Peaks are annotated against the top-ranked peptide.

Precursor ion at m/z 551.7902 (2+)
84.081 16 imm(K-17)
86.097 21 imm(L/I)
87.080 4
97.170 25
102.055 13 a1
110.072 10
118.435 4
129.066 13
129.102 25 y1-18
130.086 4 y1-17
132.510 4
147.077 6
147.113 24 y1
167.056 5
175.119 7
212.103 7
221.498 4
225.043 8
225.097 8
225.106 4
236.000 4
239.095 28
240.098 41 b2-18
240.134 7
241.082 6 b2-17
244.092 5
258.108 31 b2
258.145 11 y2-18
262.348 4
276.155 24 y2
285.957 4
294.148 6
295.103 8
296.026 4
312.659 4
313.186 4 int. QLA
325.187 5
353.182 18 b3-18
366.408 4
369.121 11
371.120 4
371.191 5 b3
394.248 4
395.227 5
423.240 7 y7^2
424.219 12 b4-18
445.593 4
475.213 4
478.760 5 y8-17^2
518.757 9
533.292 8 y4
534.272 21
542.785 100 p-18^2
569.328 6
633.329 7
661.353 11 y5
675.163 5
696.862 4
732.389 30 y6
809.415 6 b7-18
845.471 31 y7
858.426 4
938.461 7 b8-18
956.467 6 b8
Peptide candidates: {"EQLAQKEEK": "99%"}
Modifications: none
Chemical formula: C46H79N13O18
Calculated mass: 1101.5666 Da
Share of listed intensity explained: 63%
Backbone bonds with an ion: 6 of 8
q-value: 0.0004
Organism: Drosophila melanogaster
Order taken from the database: E1-Q2, K6-E7

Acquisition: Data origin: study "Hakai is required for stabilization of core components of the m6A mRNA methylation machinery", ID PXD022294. In terms of species, the sample is from Drosophila melanogaster. Sample conditions: strain: S2R+; material: cells; genotype: control knockdown (lacZ dsRNA). Proteins were subjected to digestion with trypsin. Peptides were fragmented with HCD and the spectra were recorded on Q Exactive Plus.